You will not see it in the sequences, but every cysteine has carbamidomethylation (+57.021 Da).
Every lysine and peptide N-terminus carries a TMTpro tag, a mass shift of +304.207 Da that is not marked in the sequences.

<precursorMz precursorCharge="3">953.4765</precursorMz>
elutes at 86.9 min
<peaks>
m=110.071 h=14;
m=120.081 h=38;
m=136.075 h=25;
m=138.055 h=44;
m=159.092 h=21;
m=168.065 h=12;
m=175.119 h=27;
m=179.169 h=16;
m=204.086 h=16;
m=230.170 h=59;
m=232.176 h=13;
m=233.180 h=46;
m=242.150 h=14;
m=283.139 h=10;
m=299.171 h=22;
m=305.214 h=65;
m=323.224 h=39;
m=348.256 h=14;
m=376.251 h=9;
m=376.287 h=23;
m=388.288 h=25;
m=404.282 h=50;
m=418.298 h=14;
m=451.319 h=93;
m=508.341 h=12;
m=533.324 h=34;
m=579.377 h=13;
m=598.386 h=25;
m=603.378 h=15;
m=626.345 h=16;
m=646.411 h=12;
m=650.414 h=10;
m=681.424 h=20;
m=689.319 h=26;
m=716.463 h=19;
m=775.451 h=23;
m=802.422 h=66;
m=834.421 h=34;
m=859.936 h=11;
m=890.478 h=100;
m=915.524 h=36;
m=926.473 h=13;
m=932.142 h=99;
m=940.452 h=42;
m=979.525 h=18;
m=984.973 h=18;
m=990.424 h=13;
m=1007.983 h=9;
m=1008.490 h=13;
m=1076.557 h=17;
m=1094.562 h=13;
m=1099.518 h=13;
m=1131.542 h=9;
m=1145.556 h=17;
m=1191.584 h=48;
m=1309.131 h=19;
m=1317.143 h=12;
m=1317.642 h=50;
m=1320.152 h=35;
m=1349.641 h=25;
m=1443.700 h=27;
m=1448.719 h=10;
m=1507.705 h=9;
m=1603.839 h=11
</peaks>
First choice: VELEDWN[Deamidated]GRTSTADYAM[Oxidation]FK
Confidence: 99%
Modifications: deamidation on N7 and oxidation on M17; Mass error: -0.4 ppm; Share of listed intensity explained: 53%; Bonds covered: 10 of 18; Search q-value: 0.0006; Protein match: Fibrinogen gamma chain (FGG, P02679); Position in protein: 274-292; Measured neutral mass: 2857.408 Da; Residues the ladder does not order: G8-D14, Y15-M17
Matched peaks: b5 890.478, parent-CH4SO+++ 932.142, y1 451.319, y12-CH4SO++ 802.422, intact tag 305.214, b1 404.282, b7 1191.584, b14++ 940.452, imm. F 120.081, y5-CH4SO 915.524, b2 533.324, y12++ 834.421, imm. Y 136.075, y2 598.386, b4 775.451, a1 376.287, imm. W 159.092, y3-CH4SO 681.424, y5 979.525, y14++ 984.973, b6 1076.557, b3 646.411, y12-CH4SO 1603.839

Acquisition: The sample was taken from Homo sapiens. Digested with trypsin. Fragmentation was carried out by HCD, with Orbitrap Exploris 480 as the instrument.